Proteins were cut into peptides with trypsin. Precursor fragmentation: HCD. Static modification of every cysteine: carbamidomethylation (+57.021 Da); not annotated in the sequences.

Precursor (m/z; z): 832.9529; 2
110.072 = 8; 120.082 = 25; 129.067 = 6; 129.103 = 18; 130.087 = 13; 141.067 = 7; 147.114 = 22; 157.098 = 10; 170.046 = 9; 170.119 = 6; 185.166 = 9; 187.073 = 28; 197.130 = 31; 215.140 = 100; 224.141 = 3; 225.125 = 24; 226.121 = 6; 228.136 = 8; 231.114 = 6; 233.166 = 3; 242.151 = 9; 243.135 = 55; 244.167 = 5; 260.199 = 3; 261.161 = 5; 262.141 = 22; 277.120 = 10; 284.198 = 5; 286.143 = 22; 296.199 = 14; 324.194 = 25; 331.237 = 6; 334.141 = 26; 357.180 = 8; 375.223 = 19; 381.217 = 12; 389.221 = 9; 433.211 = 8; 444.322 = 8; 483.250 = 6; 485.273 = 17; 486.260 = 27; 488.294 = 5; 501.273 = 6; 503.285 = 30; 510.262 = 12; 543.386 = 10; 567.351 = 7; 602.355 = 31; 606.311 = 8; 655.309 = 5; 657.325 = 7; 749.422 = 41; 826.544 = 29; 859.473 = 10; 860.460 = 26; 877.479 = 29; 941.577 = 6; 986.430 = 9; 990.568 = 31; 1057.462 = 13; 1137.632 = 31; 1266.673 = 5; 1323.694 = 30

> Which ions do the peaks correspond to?
147.114	y1 +K
262.141	y2 +D
375.223	y3 +L
503.285	y4 +Q
602.355	y5 +V
749.422	y6 +F
877.479	y7 +Q
990.568	y8 +L
1137.632	y9 +F
1266.673	y10 +E
1323.694	y11 +G
243.135	b2 +EL
129.103	y1-H2O
130.087	y1-NH3
485.273	y4-H2O
486.260	y4-NH3
859.473	y7-H2O
860.460	y7-NH3
225.125	b2-H2O
324.194	b3-H2O
381.217	b4-H2O
510.262	b5-H2O
657.325	b6-H2O
215.140	a2
157.098	VG internal
187.073	GE internal
228.136	VQ internal
233.166	FL-CO internal
242.151	LQ internal
261.161	FL internal
277.120	EF internal
286.143	VGE internal
334.141	GEF internal
357.180	QLD internal
389.221	FLQ internal
433.211	VGEF internal
120.082	immonium F

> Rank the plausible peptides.
#1 ELVGEFLQFVQLDK - high

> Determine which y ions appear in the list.
y1, y2, y3, y4, y5, y6, y7, y8, y9, y10 and y11.

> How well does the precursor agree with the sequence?
By calculation the m/z is 832.9483, which means an error of +5.5 ppm.